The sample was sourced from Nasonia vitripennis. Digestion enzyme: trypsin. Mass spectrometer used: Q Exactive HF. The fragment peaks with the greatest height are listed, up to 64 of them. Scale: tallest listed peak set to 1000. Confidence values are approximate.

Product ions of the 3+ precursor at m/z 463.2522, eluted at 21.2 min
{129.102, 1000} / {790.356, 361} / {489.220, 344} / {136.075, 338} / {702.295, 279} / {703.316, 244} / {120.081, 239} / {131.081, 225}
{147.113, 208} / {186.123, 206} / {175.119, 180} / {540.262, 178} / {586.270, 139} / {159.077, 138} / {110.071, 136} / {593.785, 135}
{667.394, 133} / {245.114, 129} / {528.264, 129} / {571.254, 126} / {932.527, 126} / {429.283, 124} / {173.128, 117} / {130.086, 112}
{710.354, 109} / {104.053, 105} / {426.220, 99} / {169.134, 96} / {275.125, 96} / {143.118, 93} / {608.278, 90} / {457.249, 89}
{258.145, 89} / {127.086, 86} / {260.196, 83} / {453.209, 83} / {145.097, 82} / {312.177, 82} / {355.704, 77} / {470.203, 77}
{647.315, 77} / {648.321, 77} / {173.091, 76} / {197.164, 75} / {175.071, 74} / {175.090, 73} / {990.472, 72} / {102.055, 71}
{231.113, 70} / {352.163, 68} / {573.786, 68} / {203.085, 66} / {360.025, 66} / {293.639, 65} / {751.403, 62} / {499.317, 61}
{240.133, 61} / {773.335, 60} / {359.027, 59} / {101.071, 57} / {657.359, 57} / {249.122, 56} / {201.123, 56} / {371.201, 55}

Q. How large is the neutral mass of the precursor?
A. 1386.735 Da, calculated as (m/z − 1.00728) × 3.

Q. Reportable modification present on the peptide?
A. No modifications to list.

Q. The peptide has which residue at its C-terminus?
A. Arginine (R).

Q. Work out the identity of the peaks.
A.
| m/z | ion |
|---|---|
| 175.119 | y1 |
| 312.177 | y2 |
| 426.220 | y3 |
| 540.262 | y4 |
| 352.163 | y5²⁺ |
| 790.356 | y6 |
| 990.472 | y8 |
| 573.786 | y10²⁺ |
| 499.317 | b5 |
| 773.335 | y6-NH3 |
| 457.249 | p-H2O³⁺ |
| 240.133 | internal GVT-H2O |
| 258.145 | internal GVT |
| 110.071 | imm(H) |
| 136.075 | imm(Y) |

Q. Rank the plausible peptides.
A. KIGVTVSYNNHR, 99%
Likely also present: HHVDPVMTC[Carbamidomethyl]YK (3+), giving y1 147.113, b2 275.125, y3 470.203, b4 489.220, y4 571.254, b5 586.270, y5 702.295